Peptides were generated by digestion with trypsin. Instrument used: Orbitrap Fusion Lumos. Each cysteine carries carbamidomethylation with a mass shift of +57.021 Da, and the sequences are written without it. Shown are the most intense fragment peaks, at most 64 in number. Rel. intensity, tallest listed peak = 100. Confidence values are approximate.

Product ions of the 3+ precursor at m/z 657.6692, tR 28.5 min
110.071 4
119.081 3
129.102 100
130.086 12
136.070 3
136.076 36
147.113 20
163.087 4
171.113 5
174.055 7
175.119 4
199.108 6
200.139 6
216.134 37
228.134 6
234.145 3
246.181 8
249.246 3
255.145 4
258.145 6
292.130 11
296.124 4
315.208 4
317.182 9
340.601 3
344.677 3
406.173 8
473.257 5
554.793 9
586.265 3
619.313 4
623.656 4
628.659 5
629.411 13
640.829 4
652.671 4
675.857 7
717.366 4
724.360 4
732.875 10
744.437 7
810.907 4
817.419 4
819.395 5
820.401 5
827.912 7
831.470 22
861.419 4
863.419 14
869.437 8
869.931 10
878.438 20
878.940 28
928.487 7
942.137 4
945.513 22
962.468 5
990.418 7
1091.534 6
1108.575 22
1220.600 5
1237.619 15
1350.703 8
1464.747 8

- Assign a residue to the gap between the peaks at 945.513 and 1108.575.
  Spacing 163.062 -> tyrosine (Y), residue mass 163.063.

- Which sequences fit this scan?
  - SKTW(kyn)NLEYNSDNRLVK (0.90)

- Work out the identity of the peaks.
  129.102,y1-18
130.086,y1-17
136.076,immonium Y
147.113,y1
199.108,b2-17
200.139,int(NL-28)
216.134,b2
228.134,int(NL)
246.181,y2
292.130,int(TW(kyn))
315.208,y5^2
317.182,b3
406.173,int(TW(kyn)N)
473.257,y8^2
554.793,y9^2
619.313,y10^2
628.659,y15^3
629.411,y5
675.857,y11^2
724.360,y12-17^2
732.875,y12^2
744.437,y6
819.395,y13-17^2
827.912,y13^2
831.470,y7
863.419,b7
869.437,y14-18^2
869.931,y14-17^2
878.438,y14^2
878.940,y14^2 iso1
928.487,y8-17
945.513,y8
1108.575,y9
1220.600,y10-17
1237.619,y10
1350.703,y11
1464.747,y12